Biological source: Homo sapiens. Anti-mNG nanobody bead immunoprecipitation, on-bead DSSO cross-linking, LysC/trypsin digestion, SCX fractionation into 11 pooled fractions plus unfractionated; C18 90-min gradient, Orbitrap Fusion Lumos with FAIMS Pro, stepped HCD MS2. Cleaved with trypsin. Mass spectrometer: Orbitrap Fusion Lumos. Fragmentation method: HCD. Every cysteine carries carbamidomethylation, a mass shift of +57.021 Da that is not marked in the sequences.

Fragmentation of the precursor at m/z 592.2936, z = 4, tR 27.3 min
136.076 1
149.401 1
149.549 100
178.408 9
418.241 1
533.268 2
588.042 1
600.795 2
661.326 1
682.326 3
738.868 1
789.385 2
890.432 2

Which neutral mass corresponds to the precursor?
Computed: 2365.145 Da. Method: (m/z − 1.00728) × 4.

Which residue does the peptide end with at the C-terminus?
Arginine (R)

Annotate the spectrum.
{"418.241": "y4", "533.268": "y5", "661.326": "y6", "789.385": "y8", "890.432": "y9", "600.795": "b10++", "682.326": "b11++", "738.868": "b12++", "588.042": "precursor-NH3++++", "136.076": "immonium Y"}

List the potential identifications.
RM(ox)TSHPTLPYYLTGAQDGSVR 90%

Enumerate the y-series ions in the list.
y4, y5, y6, y8 and y9.

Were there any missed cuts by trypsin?
Cleavage did not occur after R1; the total is 1.

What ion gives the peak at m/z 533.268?
What appears at m/z 533.268 is y5, namely the last 5 residues (DGSVR), charge 1+.

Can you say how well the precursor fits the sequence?
Error in ppm: -1.3 (calculated m/z 592.2944).